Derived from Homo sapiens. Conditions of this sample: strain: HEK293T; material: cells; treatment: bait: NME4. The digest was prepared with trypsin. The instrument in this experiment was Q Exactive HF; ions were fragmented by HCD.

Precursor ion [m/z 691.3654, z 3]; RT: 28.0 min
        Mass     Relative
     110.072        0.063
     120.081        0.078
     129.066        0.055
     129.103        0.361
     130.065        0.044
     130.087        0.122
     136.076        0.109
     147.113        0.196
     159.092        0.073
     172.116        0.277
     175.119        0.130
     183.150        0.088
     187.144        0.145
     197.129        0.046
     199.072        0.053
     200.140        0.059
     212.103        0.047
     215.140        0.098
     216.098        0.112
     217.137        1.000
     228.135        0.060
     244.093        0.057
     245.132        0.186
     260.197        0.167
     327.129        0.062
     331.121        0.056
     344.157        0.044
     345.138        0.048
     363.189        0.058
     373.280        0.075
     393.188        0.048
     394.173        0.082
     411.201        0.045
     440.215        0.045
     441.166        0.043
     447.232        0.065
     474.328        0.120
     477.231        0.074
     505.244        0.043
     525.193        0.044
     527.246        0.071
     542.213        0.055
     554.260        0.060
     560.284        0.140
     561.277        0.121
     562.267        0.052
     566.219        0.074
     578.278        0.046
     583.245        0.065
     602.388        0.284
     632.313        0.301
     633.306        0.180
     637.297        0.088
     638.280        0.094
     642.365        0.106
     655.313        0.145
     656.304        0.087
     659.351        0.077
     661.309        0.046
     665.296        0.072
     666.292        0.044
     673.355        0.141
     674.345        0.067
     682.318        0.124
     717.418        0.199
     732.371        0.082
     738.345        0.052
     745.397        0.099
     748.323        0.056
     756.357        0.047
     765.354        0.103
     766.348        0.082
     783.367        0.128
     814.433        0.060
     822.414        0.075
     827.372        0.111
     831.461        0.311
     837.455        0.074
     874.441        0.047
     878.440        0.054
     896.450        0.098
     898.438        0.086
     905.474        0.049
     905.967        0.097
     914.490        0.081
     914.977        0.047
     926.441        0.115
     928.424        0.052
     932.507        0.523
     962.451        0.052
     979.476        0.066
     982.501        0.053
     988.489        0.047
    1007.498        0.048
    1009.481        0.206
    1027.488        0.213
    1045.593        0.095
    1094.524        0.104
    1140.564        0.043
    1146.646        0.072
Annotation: y1 = 147.113, y2 = 260.197, y3 = 373.280, y3++ = 187.144, y4 = 474.328, y6 = 602.388, y7 = 717.418, y8 = 831.461, y9 = 932.507, y10 = 1045.593, y11 = 1146.646, b2 = 245.132, b8 = 827.372, b9 = 926.441, b10 = 1027.488, b11 = 1140.564, y1-H2O = 129.103, y1-NH3 = 130.087, y8-NH3 = 814.433, y18-H2O++ = 905.474, y18-NH3++ = 905.967, b10-H2O = 1009.481, b10-H2O++ = 505.244, b18-NH3++ = 898.438, a2 = 217.137, GA internal = 129.066, TI-H2O internal = 197.129, TI internal = 215.140, TN internal = 216.098, DGA internal = 244.093, DGAT internal = 345.138, QD(-h2o)GK internal = 411.201
Assignment: MIQD(-h2o)GKGDVTITNDGATILK
Confidence: weak, 45%
Alternative assignments: MIQDGKGD(-h2o)VTITNDGATILK (weak, 40%)
Too few site-determining ions to place the modification firmly.
From protein: T-complex protein 1 subunit delta (CCT4, P50991); Location: 60-79; Species: Homo sapiens